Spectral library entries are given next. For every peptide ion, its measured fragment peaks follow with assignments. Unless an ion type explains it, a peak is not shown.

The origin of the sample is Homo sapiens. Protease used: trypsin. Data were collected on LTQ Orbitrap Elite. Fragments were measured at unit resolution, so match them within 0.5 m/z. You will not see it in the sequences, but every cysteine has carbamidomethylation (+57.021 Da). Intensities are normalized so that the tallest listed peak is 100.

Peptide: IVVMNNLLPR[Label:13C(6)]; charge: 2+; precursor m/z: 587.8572
181.10	5	y1
185.15	9	a2
213.10	14	b2
278.19	54	y2
312.23	7	b3
391.31	30	y3
443.25	6	b4
481.79	40	y8²⁺
578.51	100	prec-H2O²⁺
618.45	11	y5
732.50	27	y6
767.54	18	b7-NH3
863.55	35	y7
880.56	28	b8-NH3
897.53	40	b8
962.63	58	y8
963.69	4	y8 isotope
1061.65	3	y9
Confidence in the match: 0.99

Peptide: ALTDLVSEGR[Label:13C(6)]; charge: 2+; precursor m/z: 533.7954
185.03	3	b2
238.12	3	y2
286.28	2	b3
367.21	5	y3
401.21	3	b4
441.75	8	y8²⁺
454.25	27	y4
455.13	2	y4 isotope
496.33	3	b5-H2O
514.20	15	b5
515.09	4	b5 isotope
524.79	100	prec-H2O²⁺
553.31	23	y5
595.42	3	b6-H2O
613.37	16	b6
614.40	3	b6 isotope
666.45	5	y6
667.56	2	y6 isotope
682.53	2	b7-H2O
700.44	4	b7
781.40	6	y7
782.39	2	y7 isotope
882.54	17	y8
883.74	4	y8 isotope
Confidence in the match: 0.99

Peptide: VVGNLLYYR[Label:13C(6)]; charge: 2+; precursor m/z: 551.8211
466.38	10	b5-NH3
483.34	12	b5
507.38	26	y3
542.71	66	prec-H2O²⁺
620.51	100	y4
Confidence in the match: 0.99

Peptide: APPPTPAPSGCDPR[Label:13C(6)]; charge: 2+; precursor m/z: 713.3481
278.11	83	y2
376.18	12	y3-NH3
377.31	2	y3-NH3 isotope
446.27	2	b5-H2O
447.31	3	b5-NH3
464.28	3	b5
629.48	76	y12²⁺
678.22	28	y13²⁺
794.42	4	y7
962.52	10	y9
963.71	5	y9 isotope
1148.61	100	b12
1149.57	53	b12 isotope
1160.63	10	y11
1161.55	4	y11 isotope
1257.72	19	y12
1258.68	12	y12 isotope
Confidence in the match: 0.99

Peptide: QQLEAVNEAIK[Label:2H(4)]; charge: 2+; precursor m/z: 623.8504
353.12	3	b3-NH3
482.16	4	b4-NH3
553.22	6	b5-NH3
578.34	10	y5
614.73	100	prec-H2O²⁺
652.43	4	b6-NH3
677.41	7	y6
748.45	10	y7
877.48	6	y8
990.64	3	y9
Confidence in the match: 0.99

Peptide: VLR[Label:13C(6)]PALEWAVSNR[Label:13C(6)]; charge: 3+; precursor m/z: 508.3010
159.22	4	imm(W)
181.04	10	y1
241.20	4	y4²⁺
277.13	10	y2-H2O or y5²⁺
295.18	8	y2
369.81	28	y6²⁺
382.19	33	y3
393.25	18	b7²⁺
481.30	61	y4
486.26	49	b8²⁺
521.86	100	b9²⁺
552.29	26	y5
571.30	45	b10²⁺
614.82	15	b11²⁺
656.34	22	b6 or y11²⁺
738.38	15	y6
785.49	23	b7
786.54	5	b7 isotope
971.58	4	b8
1042.59	4	b9
Confidence in the match: 0.99